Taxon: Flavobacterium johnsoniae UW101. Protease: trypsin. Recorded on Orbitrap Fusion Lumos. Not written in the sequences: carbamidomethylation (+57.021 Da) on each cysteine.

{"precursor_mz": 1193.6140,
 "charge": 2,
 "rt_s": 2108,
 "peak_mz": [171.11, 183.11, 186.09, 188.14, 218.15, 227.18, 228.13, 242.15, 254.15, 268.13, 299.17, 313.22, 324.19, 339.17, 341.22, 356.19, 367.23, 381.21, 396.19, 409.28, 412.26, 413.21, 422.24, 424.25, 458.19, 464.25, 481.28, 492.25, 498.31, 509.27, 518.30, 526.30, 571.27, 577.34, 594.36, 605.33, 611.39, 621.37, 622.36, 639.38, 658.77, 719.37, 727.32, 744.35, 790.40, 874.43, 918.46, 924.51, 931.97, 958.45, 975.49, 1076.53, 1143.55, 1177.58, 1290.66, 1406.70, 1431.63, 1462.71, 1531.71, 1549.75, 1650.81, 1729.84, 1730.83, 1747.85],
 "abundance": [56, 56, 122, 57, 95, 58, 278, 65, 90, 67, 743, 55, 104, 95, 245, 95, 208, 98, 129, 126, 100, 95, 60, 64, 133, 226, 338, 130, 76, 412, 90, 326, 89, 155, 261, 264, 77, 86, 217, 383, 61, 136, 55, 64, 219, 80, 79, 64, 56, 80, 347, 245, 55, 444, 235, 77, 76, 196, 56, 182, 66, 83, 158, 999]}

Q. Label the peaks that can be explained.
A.
| m/z | ion |
|---|---|
| 218.15 | y2+ |
| 518.30 | y5+ |
| 605.33 | y6+ |
| 719.37 | y7+ |
| 790.40 | y8+ |
| 918.46 | y9+ |
| 975.49 | y10+ |
| 1076.53 | y11+ |
| 1177.58 | y12+ |
| 1290.66 | y13+ |
| 1462.71 | y15+ |
| 1549.75 | y16+ |
| 1747.85 | y18+ |
| 874.43 | y18++ |
| 171.11 | b2+ |
| 299.17 | b3+ |
| 412.26 | b4+ |
| 526.30 | b5+ |
| 639.38 | b6+ |
| 924.51 | b9+ |
| 958.45 | y10-NH3+ |
| 1729.84 | y18-H2O+ |
| 1730.83 | y18-NH3+ |
| 509.27 | b5-NH3+ |
| 621.37 | b6-H2O+ |
| 622.36 | b6-NH3+ |
| 498.31 | a5+ |
| 611.39 | a6+ |
| 186.09 | GQ internal |
| 228.13 | LN internal |
| 242.15 | QL internal |
| 341.22 | LNL internal |
| 356.19 | QLN internal |
| 413.21 | GQLN internal |
| 458.19 | PTSGD internal |
| 571.27 | PTSGDI internal |

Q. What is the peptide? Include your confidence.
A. LGQLNLPTSGDITTGQANSSNVAK
Probability correct: 0.99
Close rivals: none in contention

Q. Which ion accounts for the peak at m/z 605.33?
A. m/z 605.33 is assigned as y6+, that is, the last 6 residues (SSNVAK), charge 1+.

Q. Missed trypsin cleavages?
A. No missed cleavages.